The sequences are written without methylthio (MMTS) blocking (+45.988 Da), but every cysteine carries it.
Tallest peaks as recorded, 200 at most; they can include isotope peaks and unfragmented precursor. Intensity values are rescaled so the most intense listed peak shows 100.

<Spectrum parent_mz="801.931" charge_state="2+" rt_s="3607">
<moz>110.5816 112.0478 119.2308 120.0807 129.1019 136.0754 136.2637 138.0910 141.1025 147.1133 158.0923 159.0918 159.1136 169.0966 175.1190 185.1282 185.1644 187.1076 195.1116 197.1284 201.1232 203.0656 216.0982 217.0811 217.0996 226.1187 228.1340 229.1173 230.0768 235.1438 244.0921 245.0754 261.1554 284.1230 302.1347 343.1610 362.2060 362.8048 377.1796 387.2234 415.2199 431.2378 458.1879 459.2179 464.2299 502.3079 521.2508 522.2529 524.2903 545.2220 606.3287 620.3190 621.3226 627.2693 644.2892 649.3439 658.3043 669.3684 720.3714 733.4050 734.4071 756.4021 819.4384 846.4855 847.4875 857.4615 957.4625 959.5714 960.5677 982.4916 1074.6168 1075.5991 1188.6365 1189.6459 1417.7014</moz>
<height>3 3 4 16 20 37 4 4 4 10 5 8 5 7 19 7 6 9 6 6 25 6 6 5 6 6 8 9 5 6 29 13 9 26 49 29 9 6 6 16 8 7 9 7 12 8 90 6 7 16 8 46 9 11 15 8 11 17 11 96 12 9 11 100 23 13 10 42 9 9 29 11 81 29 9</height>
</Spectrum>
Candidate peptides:
1. VSDINDIILVGGMTR (0.99)
Theoretical neutral mass: 1601.8447 Da
Order not shown by the fragments: V1-S2, N5-D6, G12-T14
What each peak is: 175.12 is y1 +R | 464.23 is y4 +GMT | 521.25 is y5 +G | 620.32 is y6 +V | 733.41 is y7 +L | 846.49 is y8 +I | 959.57 is y9 +I | 1188.64 is y11 +ND | 187.11 is b2 +VS | 302.13 is b3 +D | 415.22 is b4 +I | 644.29 is b6 +ND | 158.09 is y1-NH3 | 169.10 is b2-H2O | 284.12 is b3-H2O | 627.27 is b6-NH3 | 159.11 is a2 | 387.22 is a4 | 201.12 is int DI-CO | 203.07 is int SD | 228.13 is int IN | 229.12 is int DI | 230.08 is int ND | 343.16 is int DIN | 458.19 is int DIND | 522.25 is y5+i | 621.32 is y6+i | 734.41 is y7+i | 847.49 is y8+i | 960.57 is y9+i | 1189.65 is y11+i

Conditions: The peptides come from proteins digested with trypsin. The peptides were measured on Q Exactive.